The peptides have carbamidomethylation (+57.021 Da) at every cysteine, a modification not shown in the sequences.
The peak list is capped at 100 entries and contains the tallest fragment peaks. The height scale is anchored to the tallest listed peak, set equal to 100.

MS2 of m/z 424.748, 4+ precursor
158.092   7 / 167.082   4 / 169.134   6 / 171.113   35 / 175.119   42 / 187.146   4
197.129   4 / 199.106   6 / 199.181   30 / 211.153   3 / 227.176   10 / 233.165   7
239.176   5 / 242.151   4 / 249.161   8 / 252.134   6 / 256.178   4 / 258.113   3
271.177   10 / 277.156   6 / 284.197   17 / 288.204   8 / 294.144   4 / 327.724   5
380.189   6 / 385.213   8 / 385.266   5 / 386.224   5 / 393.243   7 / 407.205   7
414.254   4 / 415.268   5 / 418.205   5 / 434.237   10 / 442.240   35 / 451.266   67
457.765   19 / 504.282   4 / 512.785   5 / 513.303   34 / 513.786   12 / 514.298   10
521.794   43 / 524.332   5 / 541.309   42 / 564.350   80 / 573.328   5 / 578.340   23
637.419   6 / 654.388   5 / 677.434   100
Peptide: RVEGVLQEMLRPIR [0.99]
Formula: C73H130N24O20S | Calculated monoisotopic mass: 1694.9614 Da | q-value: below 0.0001 | Source protein: Tryptophan--tRNA ligase (trpS, Q1LRA0) | Protein positions: 283-296 | Observed mass: 1694.963 Da
Matched peaks: 175.119 = y1, 288.204 = y2, 327.724 = y5²⁺, 393.243 = y6²⁺, 457.765 = y7²⁺, 521.794 = y8²⁺, 578.340 = y9²⁺, 256.178 = b2, 442.240 = b4, 541.309 = b5, 654.388 = b6, 158.092 = y1-NH3, 524.332 = y4-NH3, 637.419 = y5-NH3, 512.785 = y8-H2O²⁺
Further peaks fit a co-eluting peptide: GILLYLR, 2+, precursor 424.27. Ions: 171.113 = b2, 284.197 = b3, 451.266 = y3, 564.350 = y4, 677.434 = y5

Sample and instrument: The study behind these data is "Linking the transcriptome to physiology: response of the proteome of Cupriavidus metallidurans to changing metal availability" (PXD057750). The sample is from Cupriavidus metallidurans CH34. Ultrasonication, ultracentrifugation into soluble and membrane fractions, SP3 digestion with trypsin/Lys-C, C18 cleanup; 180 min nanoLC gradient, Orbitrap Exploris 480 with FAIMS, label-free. Conditions of this sample: medium: Tris-buffered mineral salt medium with sodium gluconate. The proteins had been digested by trypsin. For these measurements the instrument was Orbitrap Exploris 480 and fragmentation was done by HCD.